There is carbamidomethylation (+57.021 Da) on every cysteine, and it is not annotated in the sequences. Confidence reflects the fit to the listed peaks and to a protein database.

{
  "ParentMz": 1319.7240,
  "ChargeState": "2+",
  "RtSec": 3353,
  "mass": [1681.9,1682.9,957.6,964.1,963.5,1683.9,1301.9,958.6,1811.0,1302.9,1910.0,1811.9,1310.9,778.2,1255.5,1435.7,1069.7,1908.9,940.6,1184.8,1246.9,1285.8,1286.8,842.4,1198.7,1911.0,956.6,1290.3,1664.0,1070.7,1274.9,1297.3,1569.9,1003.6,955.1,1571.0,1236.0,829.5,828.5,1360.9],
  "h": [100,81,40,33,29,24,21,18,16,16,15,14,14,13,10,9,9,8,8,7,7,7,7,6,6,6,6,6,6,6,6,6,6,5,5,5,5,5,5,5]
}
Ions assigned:
mz,ion
1070.7,y10
1184.8,y12 +GG
1285.8,y13 +T
1681.9,y17
1811.0,y18 +E
1910.0,y19 +V
828.5,b7
842.4,y8-18
957.6,y9 or b8
1310.9,p-18^2
1286.8,y13 iso1
1682.9,y17 iso1
1811.9,y18 iso1
1911.0,y19 iso1
Proposed sequence: VFLQLQVEPPTTTGGIPATIEAVEK (prob. 0.90)
Modified residues: none
Formula: C120H196N28O38
Share of listed intensity explained: 54%
Bonds covered: 6 of 24
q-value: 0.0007
Source protein: Uncharacterized protein (CHLRE_11g478800v5, A0A2K3D8I4)
Order not fixed by the main ion series: V1-Q6, P9-T12, I16-K25

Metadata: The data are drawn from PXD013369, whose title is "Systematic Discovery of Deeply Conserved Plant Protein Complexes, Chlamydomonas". Sample species: Chlamydomonas reinhardtii. Sample conditions: run type: fraction series; material: whole cells; fraction: 50. The digest was prepared with trypsin. MS/MS fragmentation: CID. Fragment m/z values are accurate only to about 0.5.